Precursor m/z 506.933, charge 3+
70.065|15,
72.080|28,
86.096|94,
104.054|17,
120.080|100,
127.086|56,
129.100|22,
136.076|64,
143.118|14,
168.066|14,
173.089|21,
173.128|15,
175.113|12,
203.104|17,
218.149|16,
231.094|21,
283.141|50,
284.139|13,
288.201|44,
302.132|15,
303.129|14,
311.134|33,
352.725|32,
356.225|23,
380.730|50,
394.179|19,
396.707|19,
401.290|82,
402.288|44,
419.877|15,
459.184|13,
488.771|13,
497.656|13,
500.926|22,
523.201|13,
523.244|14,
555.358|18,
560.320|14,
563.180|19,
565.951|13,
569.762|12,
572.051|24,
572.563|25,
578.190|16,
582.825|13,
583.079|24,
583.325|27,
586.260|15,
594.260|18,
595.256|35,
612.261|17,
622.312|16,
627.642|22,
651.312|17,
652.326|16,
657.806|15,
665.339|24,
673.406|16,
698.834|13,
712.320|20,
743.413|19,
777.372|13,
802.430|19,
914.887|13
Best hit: FYTEAFGMK(carb)LLR
Estimated probability: 25%
Observed mass: 1517.777 Da
Peak labels: 120.080 F immonium, 86.096 L/I immonium, 401.290 y3, 136.076 Y immonium, 283.141 a2, 380.730 y6++, 288.201 y2, 311.134 b2, 500.926 precursor-H2O+++, 231.094 int(TE), 743.413 y6-NH3, 394.179 b3-H2O, 594.260 b5-H2O, 555.358 y4-NH3, 612.261 b5, 104.054 M immonium, 302.132 int(TEA)

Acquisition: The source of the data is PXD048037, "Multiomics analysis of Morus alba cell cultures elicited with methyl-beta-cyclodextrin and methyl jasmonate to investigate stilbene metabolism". The biological source of the sample is Morus alba. Proteins were digested with trypsin. How were the spectra acquired? On 6550 iFunnel Q-TOF LC/MS, using CID.